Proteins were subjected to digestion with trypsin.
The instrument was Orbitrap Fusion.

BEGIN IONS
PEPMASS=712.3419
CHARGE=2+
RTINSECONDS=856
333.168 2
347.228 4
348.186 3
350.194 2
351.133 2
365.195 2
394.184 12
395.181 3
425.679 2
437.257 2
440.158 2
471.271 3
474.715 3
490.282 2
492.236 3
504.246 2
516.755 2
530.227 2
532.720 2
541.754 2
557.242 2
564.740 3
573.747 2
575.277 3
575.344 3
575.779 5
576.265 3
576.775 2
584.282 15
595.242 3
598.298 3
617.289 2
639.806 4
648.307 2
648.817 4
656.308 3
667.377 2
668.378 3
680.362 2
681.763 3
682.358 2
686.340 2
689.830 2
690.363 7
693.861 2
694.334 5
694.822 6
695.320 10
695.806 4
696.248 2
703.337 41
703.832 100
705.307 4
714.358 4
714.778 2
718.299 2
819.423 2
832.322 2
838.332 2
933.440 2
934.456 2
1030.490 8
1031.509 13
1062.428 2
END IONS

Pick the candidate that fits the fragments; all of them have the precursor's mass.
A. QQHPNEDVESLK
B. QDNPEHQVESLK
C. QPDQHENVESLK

A, sequence QQHPNEDVESLK.

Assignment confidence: 99%
Explained peaks: 347.228: y3, 394.184: b3, 474.715: b8++, 530.227: b9-H2O++, 573.747: b10-H2O++, 575.277: y10-H2O++, 575.344: y5, 575.779: y10-NH3++, 584.282: y10++, 639.806: y11-NH3++, 648.307: y11++, 690.363: y6, 703.337: precursor-H2O++, 703.832: precursor-NH3++, 819.423: y7, 832.322: b7-NH3, 933.440: y8, 1030.490: y9